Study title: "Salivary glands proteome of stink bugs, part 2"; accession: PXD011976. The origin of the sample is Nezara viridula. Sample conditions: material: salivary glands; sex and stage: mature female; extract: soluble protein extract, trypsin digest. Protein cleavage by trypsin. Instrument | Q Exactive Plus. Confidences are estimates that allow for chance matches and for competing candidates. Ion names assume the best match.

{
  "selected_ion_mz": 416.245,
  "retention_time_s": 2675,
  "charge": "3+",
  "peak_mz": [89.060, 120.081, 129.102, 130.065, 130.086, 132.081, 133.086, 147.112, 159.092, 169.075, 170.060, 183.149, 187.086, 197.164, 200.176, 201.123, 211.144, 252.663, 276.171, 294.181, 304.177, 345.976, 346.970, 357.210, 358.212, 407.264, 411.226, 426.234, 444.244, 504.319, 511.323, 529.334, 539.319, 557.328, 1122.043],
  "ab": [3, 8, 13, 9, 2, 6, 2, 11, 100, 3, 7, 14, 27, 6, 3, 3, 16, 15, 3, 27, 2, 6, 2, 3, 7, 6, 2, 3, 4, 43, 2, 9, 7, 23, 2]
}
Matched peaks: 147.112 -> y1, 294.181 -> y2, 407.264 -> y3, 504.319 -> y4, 252.663 -> y4++, 357.210 -> b3, 444.244 -> b4, 557.328 -> b5, 129.102 -> y1-H2O, 130.086 -> y1-NH3, 276.171 -> y2-H2O, 211.144 -> b2-NH3, 426.234 -> b4-H2O, 539.319 -> b5-H2O, 200.176 -> a2, 529.334 -> a5, 201.123 -> internal SL, 358.212 -> internal PIF, 120.081 -> imm(F), 159.092 -> imm(W)
Peptide matches:
* KVESLWPIFK (very high)
Mods: none
Molecular formula: C62H95N13O14
Matched intensity: 76%
Backbone bonds with an ion: 7 of 9
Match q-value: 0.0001
From protein: Protein BUD31 homolog (NEZAVI_LOCUS11199, A0A9P0H866)
Position in protein: 42-51
Precursor neutral mass: 1245.713 Da
Residues whose order the peaks leave open: K1-E3